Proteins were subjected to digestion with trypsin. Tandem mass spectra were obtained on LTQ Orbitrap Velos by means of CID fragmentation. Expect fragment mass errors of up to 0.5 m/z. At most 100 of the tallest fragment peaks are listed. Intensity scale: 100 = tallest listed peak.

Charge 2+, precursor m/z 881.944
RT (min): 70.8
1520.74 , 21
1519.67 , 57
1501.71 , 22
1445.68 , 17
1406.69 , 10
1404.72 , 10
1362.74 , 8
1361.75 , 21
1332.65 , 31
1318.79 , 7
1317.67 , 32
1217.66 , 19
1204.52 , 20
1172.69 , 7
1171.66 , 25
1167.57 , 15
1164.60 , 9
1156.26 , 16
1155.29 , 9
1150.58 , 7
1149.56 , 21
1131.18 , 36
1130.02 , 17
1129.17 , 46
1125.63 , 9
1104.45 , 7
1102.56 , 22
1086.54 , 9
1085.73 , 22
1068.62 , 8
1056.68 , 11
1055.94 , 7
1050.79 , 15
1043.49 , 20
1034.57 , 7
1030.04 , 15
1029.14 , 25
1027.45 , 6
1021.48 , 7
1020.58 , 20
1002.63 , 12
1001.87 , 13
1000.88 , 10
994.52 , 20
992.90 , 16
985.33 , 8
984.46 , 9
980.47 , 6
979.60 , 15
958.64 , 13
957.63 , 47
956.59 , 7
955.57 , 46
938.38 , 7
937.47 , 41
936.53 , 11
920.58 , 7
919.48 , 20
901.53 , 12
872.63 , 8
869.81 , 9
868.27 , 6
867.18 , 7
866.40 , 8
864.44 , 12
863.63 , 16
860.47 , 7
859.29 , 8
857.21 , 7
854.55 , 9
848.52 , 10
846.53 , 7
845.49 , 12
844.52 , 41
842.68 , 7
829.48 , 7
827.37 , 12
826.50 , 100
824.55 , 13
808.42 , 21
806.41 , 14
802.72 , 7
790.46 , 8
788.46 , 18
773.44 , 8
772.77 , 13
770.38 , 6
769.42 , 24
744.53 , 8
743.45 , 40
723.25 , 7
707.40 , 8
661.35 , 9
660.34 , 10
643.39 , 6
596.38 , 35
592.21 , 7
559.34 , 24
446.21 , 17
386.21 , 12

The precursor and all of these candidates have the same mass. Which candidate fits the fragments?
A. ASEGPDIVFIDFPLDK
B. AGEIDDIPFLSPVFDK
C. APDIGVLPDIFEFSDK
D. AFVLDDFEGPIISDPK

D, namely AFVLDDFEGPIISDPK. Ion types: b and y; matched: 7 for A, 3 for B, 4 for C and 20 for D.

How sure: 0.99
Matched peaks:
* 446.21 = y4
* 559.34 = y5
* 643.39 = b6-H2O
* 661.35 = b6
* 769.42 = y7
* 770.38 = y7 isotope
* 790.46 = b7-H2O
* 808.42 = b7
* 826.50 = y8
* 827.37 = y8 isotope
* 919.48 = b8-H2O
* 920.58 = b8-H2O isotope
* 937.47 = b8
* 938.38 = b8 isotope
* 955.57 = y9
* 956.59 = y9 isotope
* 994.52 = b9
* 1102.56 = y10
* 1204.52 = b11
* 1217.66 = y11
* 1317.67 = b12
* 1318.79 = b12 isotope
* 1332.65 = y12
* 1404.72 = b13
* 1445.68 = y13
* 1501.71 = b14-H2O
* 1519.67 = b14
* 1520.74 = b14 isotope